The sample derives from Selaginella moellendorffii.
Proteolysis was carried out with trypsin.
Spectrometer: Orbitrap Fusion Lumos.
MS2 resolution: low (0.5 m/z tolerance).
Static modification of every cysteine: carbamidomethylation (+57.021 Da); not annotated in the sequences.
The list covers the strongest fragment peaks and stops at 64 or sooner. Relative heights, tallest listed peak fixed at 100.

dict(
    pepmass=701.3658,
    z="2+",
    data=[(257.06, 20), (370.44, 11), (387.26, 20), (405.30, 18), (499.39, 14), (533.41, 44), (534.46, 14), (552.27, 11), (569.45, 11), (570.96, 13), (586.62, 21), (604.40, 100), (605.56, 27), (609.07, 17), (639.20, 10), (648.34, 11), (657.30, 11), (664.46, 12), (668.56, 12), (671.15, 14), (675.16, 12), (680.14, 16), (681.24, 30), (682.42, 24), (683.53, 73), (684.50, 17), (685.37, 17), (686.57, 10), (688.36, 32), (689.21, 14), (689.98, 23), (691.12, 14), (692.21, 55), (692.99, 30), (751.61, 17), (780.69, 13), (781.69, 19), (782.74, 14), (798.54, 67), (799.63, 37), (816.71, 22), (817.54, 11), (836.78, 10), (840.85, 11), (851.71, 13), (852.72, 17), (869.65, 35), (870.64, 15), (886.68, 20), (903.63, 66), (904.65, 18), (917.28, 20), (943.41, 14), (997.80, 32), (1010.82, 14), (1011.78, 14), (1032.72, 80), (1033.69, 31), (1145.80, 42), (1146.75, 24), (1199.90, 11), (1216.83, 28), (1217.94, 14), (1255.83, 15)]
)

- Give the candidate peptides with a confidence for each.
  NAALESLVAQEEK
Match probability: 0.99

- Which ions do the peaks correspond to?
  370.44 = b4; 405.30 = y3; 499.39 = b5; 533.41 = y4; 534.46 = y4 isotope; 569.45 = b6-NH3; 604.40 = y5; 605.56 = y5 isotope; 609.07 = y11(2+); 692.21 = precursor-H2O(2+); 780.69 = b8-H2O; 798.54 = b8; 799.63 = b8 isotope; 816.71 = y7; 817.54 = y7 isotope; 851.71 = b9-H2O; 869.65 = b9; 870.64 = b9 isotope; 903.63 = y8; 904.65 = y8 isotope; 997.80 = b10; 1032.72 = y9; 1033.69 = y9 isotope; 1145.80 = y10; 1146.75 = y10 isotope; 1216.83 = y11; 1217.94 = y11 isotope; 1255.83 = b12

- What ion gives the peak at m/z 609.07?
  Ion y11(2+) is the peak at m/z 609.07: the last 11 residues (ALESLVAQEEK), charge 2+.

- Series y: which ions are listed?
  y3, y4, y5, y7, y8, y9, y10 and y11.